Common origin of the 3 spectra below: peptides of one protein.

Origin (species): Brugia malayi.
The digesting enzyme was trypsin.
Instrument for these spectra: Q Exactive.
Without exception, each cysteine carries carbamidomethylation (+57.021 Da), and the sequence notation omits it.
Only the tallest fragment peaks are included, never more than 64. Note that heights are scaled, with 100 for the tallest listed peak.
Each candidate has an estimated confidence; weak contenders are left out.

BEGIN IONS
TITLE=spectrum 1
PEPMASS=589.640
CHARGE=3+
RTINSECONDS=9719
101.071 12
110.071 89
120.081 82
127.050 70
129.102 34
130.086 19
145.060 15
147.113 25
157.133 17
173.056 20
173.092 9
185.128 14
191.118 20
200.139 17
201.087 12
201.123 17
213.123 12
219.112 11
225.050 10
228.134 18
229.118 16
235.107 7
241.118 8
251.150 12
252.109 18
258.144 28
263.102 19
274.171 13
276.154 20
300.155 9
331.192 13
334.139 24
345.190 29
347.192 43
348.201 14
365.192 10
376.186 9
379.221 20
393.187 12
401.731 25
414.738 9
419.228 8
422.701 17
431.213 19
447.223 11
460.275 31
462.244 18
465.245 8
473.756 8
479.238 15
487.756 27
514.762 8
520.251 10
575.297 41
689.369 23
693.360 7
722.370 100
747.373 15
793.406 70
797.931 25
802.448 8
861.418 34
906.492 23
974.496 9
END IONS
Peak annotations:
147.11: y1 +K
276.15: y2 +E
347.19: y3 +A
460.28: y4 +I
575.30: y5 +D
722.37: y6 +F
793.41: y7 +A
906.49: y8 +L
797.93: y14²⁺
173.06: b2 +GD
520.25: b5 +PLH
747.37: b7 +NL
861.42: b8 +N
431.21: b8²⁺
974.50: b9 +L
487.76: b9²⁺
129.10: y1-H2O
130.09: y1-NH3
258.14: y2-H2O
422.70: b8-NH3²⁺
479.24: b9-NH3²⁺
514.76: b10-NH3²⁺
145.06: a2
157.13: internal LA-CO
173.09: internal AE-CO
185.13: internal LA
191.12: internal AF-CO
200.14: internal NL-CO
201.09: internal AE
201.12: internal DI-CO
219.11: internal AF
228.13: internal NL
229.12: internal DI
235.11: internal FD-CO
251.15: internal LH
252.11: internal HN
263.10: internal FD
300.16: internal DIA
334.14: internal AFD
348.20: internal PLH
365.19: internal LHN
376.19: internal FDI
447.22: internal LAFD
462.24: internal PLHN
689.37: internal PLHNLN
110.07: immonium H
120.08: immonium F
Proposed peptide: GDPLHNLNLAFDIAEK
ID confidence: very strong
Could also be: none close

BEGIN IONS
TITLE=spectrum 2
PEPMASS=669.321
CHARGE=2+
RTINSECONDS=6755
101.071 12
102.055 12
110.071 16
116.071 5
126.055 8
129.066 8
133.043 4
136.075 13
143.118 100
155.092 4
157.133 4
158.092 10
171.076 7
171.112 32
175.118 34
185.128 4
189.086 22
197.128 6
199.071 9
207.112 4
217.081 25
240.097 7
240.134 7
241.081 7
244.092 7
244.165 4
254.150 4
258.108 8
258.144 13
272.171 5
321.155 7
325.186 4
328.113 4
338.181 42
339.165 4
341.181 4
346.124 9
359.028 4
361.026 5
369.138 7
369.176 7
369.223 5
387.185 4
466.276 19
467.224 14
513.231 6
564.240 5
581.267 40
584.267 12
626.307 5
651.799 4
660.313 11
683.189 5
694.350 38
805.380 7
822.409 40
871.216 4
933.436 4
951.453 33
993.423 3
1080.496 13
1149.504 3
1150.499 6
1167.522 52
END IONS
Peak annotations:
175.12: y1 +R
338.18: y2 +Y
467.22: y3 +E
581.27: y4 +N
694.35: y5 +L
822.41: y6 +Q
951.45: y7 +E
1080.50: y8 +E
1167.52: y9 +S
584.27: y9²⁺
171.11: b2 +GI
258.14: b3 +S
387.19: b4 +E
158.09: y1-NH3
321.16: y2-NH3
564.24: y4-NH3
339.17: y5-NH3²⁺
805.38: y6-NH3
933.44: y7-H2O
1149.50: y9-H2O
1150.50: y9-NH3
240.13: b3-H2O
369.18: b4-H2O
143.12: a2
660.31: precursor-H2O²⁺
189.09: internal SE-CO
199.07: internal SE-H2O
217.08: internal SE
240.10: internal EQ-H2O
244.09: internal NE
258.11: internal EQ
328.11: internal SEE-H2O
346.12: internal SEE
101.07: immonium Q
102.06: immonium E
136.08: immonium Y
Proposed peptide: GISEEQLNEYR
ID confidence: very strong
Could also be: none close

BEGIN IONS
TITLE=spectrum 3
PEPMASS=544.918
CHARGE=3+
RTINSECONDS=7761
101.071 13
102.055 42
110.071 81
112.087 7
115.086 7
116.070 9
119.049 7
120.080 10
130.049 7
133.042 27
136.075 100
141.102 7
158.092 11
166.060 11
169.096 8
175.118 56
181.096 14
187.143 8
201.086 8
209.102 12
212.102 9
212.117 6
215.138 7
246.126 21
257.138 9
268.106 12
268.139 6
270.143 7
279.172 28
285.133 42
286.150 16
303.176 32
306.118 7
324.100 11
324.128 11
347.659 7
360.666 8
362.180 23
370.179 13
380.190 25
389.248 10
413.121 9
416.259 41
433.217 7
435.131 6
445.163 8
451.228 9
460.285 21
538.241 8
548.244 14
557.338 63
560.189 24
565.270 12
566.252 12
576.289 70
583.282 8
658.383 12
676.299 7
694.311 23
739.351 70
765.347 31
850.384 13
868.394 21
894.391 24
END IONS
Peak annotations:
175.12: y1 +R
303.18: y2 +Q
416.26: y3 +I
576.29: y4 +C
739.35: y5 +Y
370.18: y5²⁺
868.39: y6 +E
380.19: b3 +ELH
451.23: b4 +A
566.25: b5 +D
694.31: b6 +Q
347.66: b6²⁺
765.35: b7 +A
894.39: b8 +E
158.09: y1-NH3
286.15: y2-NH3
850.38: y6-H2O
362.18: b3-H2O
433.22: b4-H2O
548.24: b5-H2O
676.30: b6-H2O
102.06: a1
215.14: a2
201.09: internal AE
209.10: internal HA
324.10: internal YC
324.13: internal HAD
101.07: immonium Q
110.07: immonium H
112.09: immonium R-NH3
133.04: immonium C(cam)
136.08: immonium Y
Proposed peptide: ELHADQAEYCIQR
ID confidence: very strong
Could also be: none close
Looks chimeric with: FHCDPNSDTPATIR [z=3] - b2 285.13, y3 389.25, b3 445.16, y4 460.29, y5 557.34, b4 560.19, y6 658.38

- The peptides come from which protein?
  Alpha-actinin, sarcomeric (Bma-atn-1, A0A4E9FQY1).

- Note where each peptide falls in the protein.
  GDPLHNLNLAFDIAEK (227-242), GISEEQLNEYR (771-781), ELHADQAEYCIQR (879-891).

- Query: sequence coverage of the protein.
  They cover 40 of 917 residues (4%).